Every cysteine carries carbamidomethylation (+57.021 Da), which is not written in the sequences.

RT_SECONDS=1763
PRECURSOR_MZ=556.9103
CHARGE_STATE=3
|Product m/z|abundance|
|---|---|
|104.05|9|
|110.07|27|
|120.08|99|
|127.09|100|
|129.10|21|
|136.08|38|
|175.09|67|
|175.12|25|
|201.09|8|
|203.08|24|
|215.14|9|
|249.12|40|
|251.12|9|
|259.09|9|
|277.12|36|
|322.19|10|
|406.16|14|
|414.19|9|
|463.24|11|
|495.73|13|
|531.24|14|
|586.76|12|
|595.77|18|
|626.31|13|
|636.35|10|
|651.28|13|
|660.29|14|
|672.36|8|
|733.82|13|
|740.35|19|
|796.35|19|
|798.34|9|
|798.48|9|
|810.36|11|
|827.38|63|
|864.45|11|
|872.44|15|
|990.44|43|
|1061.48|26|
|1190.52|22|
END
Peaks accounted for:
* 104.05 = imm(M)
* 120.08 = imm(F)
* 136.08 = imm(Y)
* 175.09 = a2
* 175.12 = y1
* 201.09 = int. EA
* 203.08 = b2
* 249.12 = int. FE-CO
* 259.09 = int. EE
* 277.12 = int. FE
* 406.16 = int. FEE
* 414.19 = y6++
* 463.24 = y3
* 495.73 = y7++
* 531.24 = y8++
* 586.76 = y9-H2O++
* 595.77 = y9++
* 626.31 = y4
* 651.28 = y10-H2O++
* 660.29 = y10++
* 733.82 = y11++
* 740.35 = y5
* 810.36 = y6-NH3
* 827.38 = y6
* 990.44 = y7
* 1061.48 = y8
* 1190.52 = y9
Putative IDs: {"AMFEEAYSNYCKR": 0.99}
Molecular formula: C72H105N19O23S2 | Precursor mass error: +1.1 ppm | Intensity explained: 73% | Bond coverage: 10 of 12 | Protein's organism: Homo sapiens | Observed mass: 1667.709 Da

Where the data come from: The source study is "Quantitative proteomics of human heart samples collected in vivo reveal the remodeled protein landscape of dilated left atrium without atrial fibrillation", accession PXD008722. This sample is of Homo sapiens origin. Conditions of this sample: material: right atrium biopsy; clinical group: mitral valve regurgitation; fraction: 6. Proteolytic enzyme: trypsin. Recorded with HCD fragmentation (instrument: Q Exactive).